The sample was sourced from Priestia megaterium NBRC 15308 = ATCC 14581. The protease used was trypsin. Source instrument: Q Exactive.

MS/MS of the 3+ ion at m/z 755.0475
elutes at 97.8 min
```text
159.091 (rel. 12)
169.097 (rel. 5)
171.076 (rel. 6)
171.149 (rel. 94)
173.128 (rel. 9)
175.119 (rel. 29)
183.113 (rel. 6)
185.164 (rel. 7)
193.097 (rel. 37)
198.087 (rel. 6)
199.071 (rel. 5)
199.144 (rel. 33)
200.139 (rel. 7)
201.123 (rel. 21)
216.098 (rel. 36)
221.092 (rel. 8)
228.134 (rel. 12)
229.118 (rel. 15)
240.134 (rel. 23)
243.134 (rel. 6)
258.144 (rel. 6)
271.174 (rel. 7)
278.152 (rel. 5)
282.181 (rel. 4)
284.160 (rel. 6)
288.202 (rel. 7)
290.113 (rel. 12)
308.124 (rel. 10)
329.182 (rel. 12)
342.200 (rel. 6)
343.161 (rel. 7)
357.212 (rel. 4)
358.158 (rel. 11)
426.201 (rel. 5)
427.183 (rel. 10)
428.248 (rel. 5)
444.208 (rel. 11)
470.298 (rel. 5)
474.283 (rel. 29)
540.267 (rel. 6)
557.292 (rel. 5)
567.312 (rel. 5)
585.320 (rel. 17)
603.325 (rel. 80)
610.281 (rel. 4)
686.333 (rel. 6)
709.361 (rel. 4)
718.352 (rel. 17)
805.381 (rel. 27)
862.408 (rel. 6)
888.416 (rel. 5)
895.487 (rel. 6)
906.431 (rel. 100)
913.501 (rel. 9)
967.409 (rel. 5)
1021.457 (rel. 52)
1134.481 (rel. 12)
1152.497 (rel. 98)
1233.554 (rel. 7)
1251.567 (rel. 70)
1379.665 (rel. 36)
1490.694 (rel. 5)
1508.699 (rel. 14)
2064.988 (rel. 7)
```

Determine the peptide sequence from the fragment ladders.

Converting the precursor at m/z 755.0475 (3+) to neutral mass gives 2262.121 Da.

y-ion ladder, read starting at the C-terminus, from H2O plus a proton (19.018):
y1 175.119: +156.101 = R
y2 288.202: +113.083 = L/I
y3 474.283: +186.081 = W
y4 603.325: +129.042 = E
y5 718.352: +115.027 = D
y6 805.381: +87.029 = S
y7 906.431: +101.050 = T
y8 1021.457: +115.026 = D
y9 1152.497: +131.040 = M
y10 1251.567: +99.070 = V
y11 1379.665: +128.098 = K
y12 1508.699: +129.034 = E
y ion 2064.988: +556.289 = unidentified residues
Step from the final y ion to the whole peptide (MH+): 198.14 = tentatively V + V

Result: <gap 198.14><gap 556.289>EKVMDTSDEWLR, incomplete where a mass is shown. L = Leu or Ile.

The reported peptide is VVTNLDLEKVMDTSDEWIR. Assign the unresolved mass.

198.14 Da is VV, whose residues add up to 198.137.
556.289 Da is TNLDL, whose residues add up to 556.286.
Calculated mass 2262.120 Da; observed 2262.121 Da.

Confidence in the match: 99%
Identified fragments: 159.091 is immonium W | 171.149 is a2 | 173.128 is VT-CO internal | 175.119 is y1 | 183.113 is VT-H2O internal | 198.087 is TN-H2O internal | 199.144 is b2 | 200.139 is NL-CO internal | 201.123 is VT internal | 216.098 is TN internal | 228.134 is NL internal | 229.118 is LD internal | 240.134 is EK-H2O internal | 243.134 is LE internal | 258.144 is EK internal | 271.174 is y2-NH3 | 282.181 is b3-H2O | 288.202 is y2 | 329.182 is TNL internal | 342.200 is LDL internal | 343.161 is NLD internal | 357.212 is EKV internal | 358.158 is DLE internal | 428.248 is VTNL internal | 444.208 is TNLD internal | 470.298 is LEKV internal | 474.283 is y3 | 585.320 is y4-H2O | 603.325 is y4 | 718.352 is y5 | 805.381 is y6 | 888.416 is y7-H2O | 906.431 is y7 | 1021.457 is y8 | 1134.481 is y9-H2O | 1152.497 is y9 | 1233.554 is y10-H2O | 1251.567 is y10 | 1379.665 is y11 | 1490.694 is y12-H2O | 1508.699 is y12 | 2064.988 is y17